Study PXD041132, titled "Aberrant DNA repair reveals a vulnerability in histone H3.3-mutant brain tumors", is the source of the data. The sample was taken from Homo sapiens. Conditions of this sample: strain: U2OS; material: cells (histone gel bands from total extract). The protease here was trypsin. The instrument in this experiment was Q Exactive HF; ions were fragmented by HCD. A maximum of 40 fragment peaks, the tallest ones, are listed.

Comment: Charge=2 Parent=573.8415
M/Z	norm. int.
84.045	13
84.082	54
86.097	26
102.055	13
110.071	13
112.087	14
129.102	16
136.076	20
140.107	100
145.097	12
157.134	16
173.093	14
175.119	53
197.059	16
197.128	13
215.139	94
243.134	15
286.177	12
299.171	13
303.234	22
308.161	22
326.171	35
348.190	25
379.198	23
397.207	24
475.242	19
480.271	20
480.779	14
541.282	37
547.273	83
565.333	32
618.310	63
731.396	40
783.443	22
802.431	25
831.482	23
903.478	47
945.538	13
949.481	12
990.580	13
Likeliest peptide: K(+56.03)NYVRVVGR
ID confidence: 40%
Precursor neutral mass: 1145.668 Da
Assigned peaks: {"imm R-17": 112.09, "imm Y": 136.08, "a1": 157.13, "y1": 175.12, "b2": 299.17, "parent-17^2+": 565.33, "y7-17": 831.48, "y8-17": 945.54}